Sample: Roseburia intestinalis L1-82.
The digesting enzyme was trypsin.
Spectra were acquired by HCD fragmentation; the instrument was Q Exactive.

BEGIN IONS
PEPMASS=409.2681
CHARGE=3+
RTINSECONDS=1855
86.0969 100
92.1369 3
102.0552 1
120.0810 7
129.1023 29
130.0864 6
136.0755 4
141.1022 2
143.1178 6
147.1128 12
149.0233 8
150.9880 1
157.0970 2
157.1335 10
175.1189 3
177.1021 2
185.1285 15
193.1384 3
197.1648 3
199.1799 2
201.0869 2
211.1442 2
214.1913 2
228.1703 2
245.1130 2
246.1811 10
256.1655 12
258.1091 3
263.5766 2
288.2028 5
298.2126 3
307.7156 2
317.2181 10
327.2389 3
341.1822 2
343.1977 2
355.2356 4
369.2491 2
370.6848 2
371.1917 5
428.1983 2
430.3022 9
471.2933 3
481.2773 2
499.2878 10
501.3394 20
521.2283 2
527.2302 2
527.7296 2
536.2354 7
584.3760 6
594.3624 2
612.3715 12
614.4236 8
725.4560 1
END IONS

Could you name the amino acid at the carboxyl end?
Lysine, symbol K.

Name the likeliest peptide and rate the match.
KIAEGIIALAVK, 99%

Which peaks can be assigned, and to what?
86.0969: imm. L/I
102.0552: imm. E
129.1023: y1-H2O
130.0864: y1-NH3
147.1128: y1
157.1335: IA-CO internal
185.1285: IA internal
201.0869: AE internal
214.1913: a2
228.1703: y2-H2O
246.1811: y2
256.1655: ALA internal
258.1091: AEG internal
298.2126: IIA internal
307.7156: y6²⁺
317.2181: y3
355.2356: GIIA internal
369.2491: IALA internal
371.1917: IAEG internal
430.3022: y4
471.2933: a5
481.2773: b5-H2O
499.2878: b5
501.3394: y5
584.3760: a6
594.3624: b6-H2O
612.3715: b6
614.4236: y6
725.4560: b7

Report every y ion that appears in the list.
y1, y2, y3, y4, y5 and y6.

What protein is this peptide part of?
Large ribosomal subunit protein bL17 (rplQ, C7GCX2), residues 43 to 54.

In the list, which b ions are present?
b5, b6 and b7.